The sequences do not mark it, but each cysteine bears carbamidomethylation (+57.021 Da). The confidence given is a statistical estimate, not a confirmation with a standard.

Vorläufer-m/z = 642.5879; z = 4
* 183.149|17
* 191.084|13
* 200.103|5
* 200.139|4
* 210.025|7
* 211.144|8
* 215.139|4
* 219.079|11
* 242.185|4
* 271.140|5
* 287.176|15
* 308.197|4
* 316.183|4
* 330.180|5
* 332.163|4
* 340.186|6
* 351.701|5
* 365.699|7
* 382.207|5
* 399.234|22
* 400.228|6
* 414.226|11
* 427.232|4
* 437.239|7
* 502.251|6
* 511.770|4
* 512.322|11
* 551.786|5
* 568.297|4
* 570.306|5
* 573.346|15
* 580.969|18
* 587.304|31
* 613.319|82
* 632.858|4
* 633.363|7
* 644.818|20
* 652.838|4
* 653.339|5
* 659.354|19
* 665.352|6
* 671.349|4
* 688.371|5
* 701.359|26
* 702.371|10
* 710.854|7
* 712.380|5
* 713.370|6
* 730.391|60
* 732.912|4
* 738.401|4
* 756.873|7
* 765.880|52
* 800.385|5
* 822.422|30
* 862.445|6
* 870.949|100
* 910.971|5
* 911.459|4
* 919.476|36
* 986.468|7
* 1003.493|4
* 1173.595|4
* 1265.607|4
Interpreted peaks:
mz,ion
573.346,y4
287.176,y4++
688.371,y5 +D
1003.493,y7 +WE
502.251,y7++
551.786,y8++ +V
1173.595,y9 +A
587.304,y9++
644.818,y10++ +D
701.359,y11++ +L
765.880,y12++ +E
822.422,y13++ +I
870.949,y14++ +P
580.969,y14+++
919.476,y15++ +P
613.319,y15+++
219.079,b2 +SM
332.163,b3 +L
659.354,b6 +KQA
330.180,b6++
730.391,b7 +A
365.699,b7++
414.226,b8++ +P
671.349,y5-NH3
800.385,y6-NH3
986.468,y7-NH3
756.873,y12-H2O++
570.306,b5-H2O
712.380,b7-H2O
713.370,b7-NH3
191.084,a2
183.149,int(PI-CO)
200.103,int(QA)
211.144,int(PI)
242.185,int(LK)
271.140,int(QAA)
308.197,int(PPI)
340.186,int(PIE)
399.234,int(IRE)
437.239,int(PPIE)
568.297,int(PIELD)
665.352,int(PPIELD)
Suggested sequence: SMLKQAAPPIELDAVWEDIRER, probability 99%
Chemical formula: C113H183N31O35S; Calculated mass: 2566.3214 Da; Precursor error: +0.4 ppm; From protein: Pre-mRNA-processing factor 40 homolog A (PRPF40A, O75400); Residues: 752-773; Organism: Homo sapiens; Order not fixed by the main ion series: S1-M2, K4-A6, W16-E17, I19-R22

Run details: The study's record names Homo sapiens and Mus musculus. Digestion enzyme: trypsin. Data were collected on Q Exactive.